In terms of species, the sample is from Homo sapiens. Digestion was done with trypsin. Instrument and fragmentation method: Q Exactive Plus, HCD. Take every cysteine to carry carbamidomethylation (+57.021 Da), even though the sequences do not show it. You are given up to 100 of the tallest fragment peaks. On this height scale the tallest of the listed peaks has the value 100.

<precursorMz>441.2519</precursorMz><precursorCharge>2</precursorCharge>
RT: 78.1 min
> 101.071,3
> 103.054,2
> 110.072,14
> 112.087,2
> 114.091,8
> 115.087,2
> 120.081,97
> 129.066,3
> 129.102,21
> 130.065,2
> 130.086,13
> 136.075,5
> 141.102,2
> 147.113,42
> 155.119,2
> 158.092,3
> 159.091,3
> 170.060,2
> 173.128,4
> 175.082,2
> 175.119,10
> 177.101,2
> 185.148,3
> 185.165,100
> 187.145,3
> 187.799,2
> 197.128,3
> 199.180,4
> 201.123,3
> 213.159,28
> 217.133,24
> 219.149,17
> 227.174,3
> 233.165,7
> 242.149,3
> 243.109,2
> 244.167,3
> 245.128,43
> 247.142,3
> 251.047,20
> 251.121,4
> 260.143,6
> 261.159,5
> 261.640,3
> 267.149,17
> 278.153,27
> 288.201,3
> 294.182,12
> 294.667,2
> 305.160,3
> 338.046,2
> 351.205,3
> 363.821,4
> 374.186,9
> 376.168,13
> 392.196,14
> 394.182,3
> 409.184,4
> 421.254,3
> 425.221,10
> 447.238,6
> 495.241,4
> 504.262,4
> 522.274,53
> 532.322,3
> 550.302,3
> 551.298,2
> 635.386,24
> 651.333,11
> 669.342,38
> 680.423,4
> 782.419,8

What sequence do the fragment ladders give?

With m/z 441.2519 and charge 2+, the precursor has a neutral mass of 880.489 Da.

Reading the y ions from the C-terminus, with water plus a proton (19.018) as the start:
y1 147.113: +128.095 = K
y2 278.153: +131.040 = M
y3 425.221: +147.068 = F
y4 522.274: +97.053 = P
y5 669.342: +147.068 = F
y6 782.419: +113.077 = L/I
The gap from the last y ion to the whole peptide (MH+) is 99.08, which corresponds to V

Peptide match VIFPFMK; calc. mass 880.488 Da. Note that the steps do not separate L from I.

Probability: 99%
Explained peaks: y1+ (147.113), y2+ (278.153), y3+ (425.221), y4+ (522.274), y4++ (261.640), y5+ (669.342), y6+ (782.419), b2+ (213.159), y1-H2O+ (129.102), y1-NH3+ (130.086), y2-H2O+ (260.143), y4-H2O+ (504.262), a2+ (185.165), internal-FP-CO (217.133), internal-IF-CO (233.165), internal-FP (245.128), internal-IF (261.159), internal-PFM (376.168), internal-FPF (392.196), immonium F (120.081)